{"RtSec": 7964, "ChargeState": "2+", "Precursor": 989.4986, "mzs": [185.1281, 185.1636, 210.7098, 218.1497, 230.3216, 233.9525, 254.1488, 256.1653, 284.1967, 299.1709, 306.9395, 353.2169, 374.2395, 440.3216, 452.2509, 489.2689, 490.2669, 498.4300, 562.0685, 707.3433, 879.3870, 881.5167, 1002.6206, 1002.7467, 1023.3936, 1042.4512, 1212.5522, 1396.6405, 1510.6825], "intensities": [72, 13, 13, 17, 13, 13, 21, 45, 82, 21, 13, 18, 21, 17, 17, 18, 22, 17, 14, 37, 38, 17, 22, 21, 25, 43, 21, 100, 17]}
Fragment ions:
y2 +AK 218.1497
y4 +GV 374.2395
y5 +D 489.2689
y7 +SM 707.3433
y9 +GD 879.3870
y10 +Y 1042.4512
y12 +GL 1212.5522
y14 +PS 1396.6405
y15 +N 1510.6825
b2 +AL 185.1281
b3 +V 284.1967
int. LAN 299.1709
Proposed sequence: ALVLANPSGLYGDSMDGVAK, secure, 99%
Elemental formula: C86H140N22O29S | Theoretical neutral mass: 1976.9877 Da | Precursor mass error: -2.6 ppm | Explained intensity: 60% | Cleavages seen: 11 of 19 | Source protein: Dihydrolipoamide acetyltransferase, putative (CT0524, Q8KF08) | Protein positions: 127-146 | Species: Chlorobaculum tepidum | Observed mass: 1976.983 Da

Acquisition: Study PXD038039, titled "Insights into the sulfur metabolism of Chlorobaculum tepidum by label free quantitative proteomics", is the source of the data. This one is from Chlorobaculum tepidum TLS. Lysis in S-TRAP buffer, TCEP/IAA, S-TRAP digestion, C18 desalting; nanoLC (C18, 45 min gradient for globules, 180 min for cells) on Orbitrap Fusion Lumos, DDA, HCD. The sample: material: whole cell lysate; time: 40 hours post incubation. Proteolytic enzyme: trypsin. Peptides were fragmented with HCD.